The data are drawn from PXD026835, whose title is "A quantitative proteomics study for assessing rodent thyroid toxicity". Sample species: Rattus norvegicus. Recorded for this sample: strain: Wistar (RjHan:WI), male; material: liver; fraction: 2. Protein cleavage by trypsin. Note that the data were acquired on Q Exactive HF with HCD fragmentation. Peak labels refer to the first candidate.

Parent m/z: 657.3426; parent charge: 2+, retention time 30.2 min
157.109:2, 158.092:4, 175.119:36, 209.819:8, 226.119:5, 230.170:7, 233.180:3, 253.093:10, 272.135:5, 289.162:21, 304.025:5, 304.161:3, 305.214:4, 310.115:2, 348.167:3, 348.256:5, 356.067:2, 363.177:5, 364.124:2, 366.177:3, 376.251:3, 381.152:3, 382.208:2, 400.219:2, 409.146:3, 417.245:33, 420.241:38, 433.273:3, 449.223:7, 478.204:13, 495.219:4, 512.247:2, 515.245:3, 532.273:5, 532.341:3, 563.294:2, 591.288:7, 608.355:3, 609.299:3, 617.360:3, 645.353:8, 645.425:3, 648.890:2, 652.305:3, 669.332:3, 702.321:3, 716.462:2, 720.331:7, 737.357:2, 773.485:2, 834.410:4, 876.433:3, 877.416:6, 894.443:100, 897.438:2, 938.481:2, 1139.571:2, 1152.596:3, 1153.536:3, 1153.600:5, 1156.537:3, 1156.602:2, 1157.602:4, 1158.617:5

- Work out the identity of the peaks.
  894.443 is y7, 420.241 is b1, 175.119 is y1, 417.245 is y3, 478.204 is int. PQHD, 253.093 is int. HD, 645.353 is b3, 720.331 is int. PQHDLE, 591.288 is int. PQHDL, 449.223 is b5^2, 877.416 is y7-NH3, 532.273 is y4, 363.177 is int. PQH, 226.119 is int. PQ, 495.219 is int. HDLE, 158.092 is y1-NH3, 305.214 is whole tag, 366.177 is int. HDL, 876.433 is y7-H2O, 617.360 is a3, 515.245 is y4-NH3, 304.161 is y2, 652.305 is y5-NH3, 381.152 is int. QHD, 669.332 is y5, 897.438 is b5, 400.219 is y3-NH3, 1139.571 is b7, 157.109 is y1-H2O

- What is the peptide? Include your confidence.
  [TMTpro]-DPQHDLER [confident]

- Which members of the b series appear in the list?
  b1, b3, b5 and b7.

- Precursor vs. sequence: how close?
  The theoretical value, m/z 657.3421, yields a relative error of +0.8 ppm.

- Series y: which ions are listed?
  y1, y2, y3, y4, y5 and y7.

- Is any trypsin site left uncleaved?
  Zero.